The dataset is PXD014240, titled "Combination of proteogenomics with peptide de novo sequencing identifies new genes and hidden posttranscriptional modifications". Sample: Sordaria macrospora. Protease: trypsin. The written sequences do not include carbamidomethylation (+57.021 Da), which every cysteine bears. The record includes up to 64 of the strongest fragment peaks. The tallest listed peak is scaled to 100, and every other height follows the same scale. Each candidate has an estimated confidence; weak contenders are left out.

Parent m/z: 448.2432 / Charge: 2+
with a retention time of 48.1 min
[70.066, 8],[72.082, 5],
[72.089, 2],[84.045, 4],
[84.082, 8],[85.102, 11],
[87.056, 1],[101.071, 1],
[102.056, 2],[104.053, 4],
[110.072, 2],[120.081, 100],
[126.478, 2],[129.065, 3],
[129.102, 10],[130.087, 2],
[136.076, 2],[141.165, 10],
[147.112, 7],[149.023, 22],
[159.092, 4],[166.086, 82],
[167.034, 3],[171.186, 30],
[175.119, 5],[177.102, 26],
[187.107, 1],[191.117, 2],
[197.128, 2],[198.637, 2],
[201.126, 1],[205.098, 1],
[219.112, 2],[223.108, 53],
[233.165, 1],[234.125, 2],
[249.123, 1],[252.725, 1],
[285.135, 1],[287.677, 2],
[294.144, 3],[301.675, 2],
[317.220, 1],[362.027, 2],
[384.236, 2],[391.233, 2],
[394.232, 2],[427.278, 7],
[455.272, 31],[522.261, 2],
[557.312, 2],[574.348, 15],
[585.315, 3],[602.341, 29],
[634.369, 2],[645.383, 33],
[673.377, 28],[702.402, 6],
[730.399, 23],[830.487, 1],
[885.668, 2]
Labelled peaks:
166.086 y1
223.108 y2
294.144 y3
384.236 b3
455.272 b4
602.341 b5
301.675 b5^2
673.377 b6
730.399 b7
205.098 y2-H2O
585.315 b5-NH3
427.278 a4
574.348 a5
645.383 a6
702.402 a7
101.071 internal AG-CO
129.065 internal AG
191.117 internal AF-CO
219.112 internal AF
87.056 N immonium
120.081 F immonium
Call: RLNAFAGF, probability 95%
Chemical formula: C42H62N12O10
Theoretical neutral mass: 894.4712 Da
Error: +0.7 ppm
Explained intensity: 68%
Protein: Ornithine carbamoyltransferase, mitochondrial (SMACR_02389, A0A8S8ZQK0)
Location: 289-296
Taxon: Sordaria macrospora
Stretches of unproven order: R1-N3